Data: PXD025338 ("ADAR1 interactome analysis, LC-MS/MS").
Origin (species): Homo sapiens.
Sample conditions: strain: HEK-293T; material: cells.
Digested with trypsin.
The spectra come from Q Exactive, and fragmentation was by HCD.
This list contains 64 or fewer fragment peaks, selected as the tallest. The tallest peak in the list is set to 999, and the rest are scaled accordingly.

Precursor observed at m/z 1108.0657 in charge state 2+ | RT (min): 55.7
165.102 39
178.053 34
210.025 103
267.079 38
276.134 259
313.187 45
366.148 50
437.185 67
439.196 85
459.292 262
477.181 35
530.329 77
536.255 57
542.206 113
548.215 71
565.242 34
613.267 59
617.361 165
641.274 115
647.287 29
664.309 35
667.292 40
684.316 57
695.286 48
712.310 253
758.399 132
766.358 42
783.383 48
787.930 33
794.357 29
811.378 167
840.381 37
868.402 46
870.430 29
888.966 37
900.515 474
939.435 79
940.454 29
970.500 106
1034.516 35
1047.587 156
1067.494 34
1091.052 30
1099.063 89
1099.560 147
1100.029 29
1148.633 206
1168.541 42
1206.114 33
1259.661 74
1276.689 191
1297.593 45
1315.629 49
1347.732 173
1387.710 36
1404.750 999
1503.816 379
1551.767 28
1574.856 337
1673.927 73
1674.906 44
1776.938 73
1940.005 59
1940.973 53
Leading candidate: FQYCVAVGAQTFPSVSAPSKK (confidence 0.99)
PTMs: none
Calculated monoisotopic mass: 2214.1143 Da
Intensity explained: 85%
Bond coverage: 15 of 20
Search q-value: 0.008
Protein: Double-stranded RNA-specific adenosine deaminase (ADAR, P55265)
Protein's organism: Homo sapiens
Neutral mass: 2214.117 Da
What each peak is:
165.102 39 none
178.053 34 none
210.025 103 none
267.079 38 internal YC
276.134 259 b2
313.187 45 internal PSK
366.148 50 internal YCV
437.185 67 internal YCVA
439.196 85 b3
459.292 262 y4
477.181 35 none
530.329 77 y5
536.255 57 none
542.206 113 b4
548.215 71 none
565.242 34 none
613.267 59 none
617.361 165 y6
641.274 115 b5
647.287 29 none
664.309 35 none
667.292 40 none
684.316 57 a6
695.286 48 b6-NH3
712.310 253 b6
758.399 132 none
766.358 42 none
783.383 48 a7
787.930 33 y16++
794.357 29 b7-NH3
811.378 167 b7
840.381 37 none
868.402 46 b8
870.430 29 none
888.966 37 y18++
900.515 474 y9
939.435 79 b9
940.454 29 none
970.500 106 y19++
1034.516 35 y20++
1047.587 156 y10
1067.494 34 b10
1091.052 30 none
1099.063 89 precursor-H2O++
1099.560 147 precursor-NH3++
1100.029 29 none
1148.633 206 y11
1168.541 42 b11
1206.114 33 none
1259.661 74 y12-NH3
1276.689 191 y12
1297.593 45 b12-H2O
1315.629 49 b12
1347.732 173 y13
1387.710 36 y14-NH3
1404.750 999 y14
1503.816 379 y15
1551.767 28 none
1574.856 337 y16
1673.927 73 y17
1674.906 44 none
1776.938 73 y18
1940.005 59 y19
1940.973 53 none